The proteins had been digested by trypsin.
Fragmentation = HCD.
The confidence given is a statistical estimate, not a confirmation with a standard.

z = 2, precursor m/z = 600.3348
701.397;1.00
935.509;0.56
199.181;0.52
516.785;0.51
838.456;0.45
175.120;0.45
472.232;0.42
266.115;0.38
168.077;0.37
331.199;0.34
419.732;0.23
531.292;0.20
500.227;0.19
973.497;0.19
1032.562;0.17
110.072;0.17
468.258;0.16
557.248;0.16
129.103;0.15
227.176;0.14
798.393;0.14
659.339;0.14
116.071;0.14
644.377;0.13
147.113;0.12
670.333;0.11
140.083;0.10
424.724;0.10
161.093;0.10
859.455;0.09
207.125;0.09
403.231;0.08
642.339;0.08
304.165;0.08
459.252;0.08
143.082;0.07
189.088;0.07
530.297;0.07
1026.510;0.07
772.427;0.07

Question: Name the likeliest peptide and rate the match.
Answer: LINSIEAQPSK
Certainty: almost certain
Close rivals: none close

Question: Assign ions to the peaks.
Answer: 129.10 [y1-H2O], 147.11 [y1], 199.18 [a2], 227.18 [b2], 331.20 [y3], 530.30 [y5], 659.34 [y6], 772.43 [y7], 859.46 [y8], 973.50 [y9]

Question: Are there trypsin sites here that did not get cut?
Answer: None.

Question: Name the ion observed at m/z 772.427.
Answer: The peak at m/z 772.427 is the ion y7, which here means the last 7 residues (IEAQPSK), charge 1+.

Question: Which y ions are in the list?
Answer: y1, y3, y5, y6, y7, y8 and y9.

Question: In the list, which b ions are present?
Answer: b2.